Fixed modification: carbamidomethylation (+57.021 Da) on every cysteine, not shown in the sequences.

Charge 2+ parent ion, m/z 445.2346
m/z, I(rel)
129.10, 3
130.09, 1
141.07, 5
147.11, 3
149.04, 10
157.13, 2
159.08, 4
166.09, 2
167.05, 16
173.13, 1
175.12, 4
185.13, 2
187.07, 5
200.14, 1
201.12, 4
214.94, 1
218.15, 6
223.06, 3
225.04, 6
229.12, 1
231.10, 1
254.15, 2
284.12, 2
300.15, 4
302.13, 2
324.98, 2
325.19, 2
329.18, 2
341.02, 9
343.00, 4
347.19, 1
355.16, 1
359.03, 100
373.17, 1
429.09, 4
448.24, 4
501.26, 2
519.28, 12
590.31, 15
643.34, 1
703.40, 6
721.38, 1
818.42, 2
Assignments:
147.11,y1
218.15,y2
347.19,y3
448.24,y4
519.28,y5
590.31,y6
703.40,y7
818.42,y8
187.07,b2
300.15,b3
129.10,y1-H2O
130.09,y1-NH3
200.14,y2-H2O
201.12,y2-NH3
329.18,y3-H2O
501.26,y5-H2O
159.08,a2
284.12,internal ATE-H2O
302.13,internal ATE
373.17,internal AATE
Sequence: ADLAATEAK [0.99]
Modified residues: none; Calculated mass: 888.4553 Da; Share of listed intensity explained: 30%; Bond coverage: 8 of 8; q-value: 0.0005

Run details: Proteins were subjected to digestion with trypsin. The data come from Q Exactive HF.